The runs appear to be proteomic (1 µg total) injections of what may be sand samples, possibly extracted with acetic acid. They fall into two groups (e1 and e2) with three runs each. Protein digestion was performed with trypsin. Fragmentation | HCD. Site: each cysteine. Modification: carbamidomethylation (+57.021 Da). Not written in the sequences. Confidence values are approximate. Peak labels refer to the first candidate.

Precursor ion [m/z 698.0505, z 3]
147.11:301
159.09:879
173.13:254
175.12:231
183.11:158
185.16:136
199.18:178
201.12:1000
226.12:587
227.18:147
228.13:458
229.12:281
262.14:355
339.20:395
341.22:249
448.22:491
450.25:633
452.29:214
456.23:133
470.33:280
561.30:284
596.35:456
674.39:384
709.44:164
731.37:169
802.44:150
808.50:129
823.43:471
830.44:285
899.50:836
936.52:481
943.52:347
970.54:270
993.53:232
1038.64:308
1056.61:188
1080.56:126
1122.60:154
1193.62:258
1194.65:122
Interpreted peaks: 147.11 is y1+; 262.14 is y2+; 448.22 is y3+; 561.30 is y4+; 674.39 is y5+; 802.44 is y6+; 899.50 is y7+; 450.25 is y7++; 970.54 is y8+; 201.12 is b2+; 823.43 is b8+; 936.52 is b9+; 1122.60 is b10+; 1193.62 is b11+; 183.11 is b2-H2O+; 173.13 is a2+; 199.18 is internal IL-CO; 226.12 is internal PQ; 227.18 is internal IL; 229.12 is internal DL; 339.20 is internal PQI; 452.29 is internal PQIL; 159.09 is Imm-W
Sequence: ISVLTHGDLWAPQILWDK (prob. 99%)
Mods: none
Theoretical neutral mass: 2091.1153 Da
Precursor mass error: +6.9 ppm
Share of listed intensity explained: 70%
Backbone bonds with an ion: 11 of 17
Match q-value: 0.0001
Neutral mass: 2091.130 Da
Order not shown by the fragments: I1-S2, V3-D8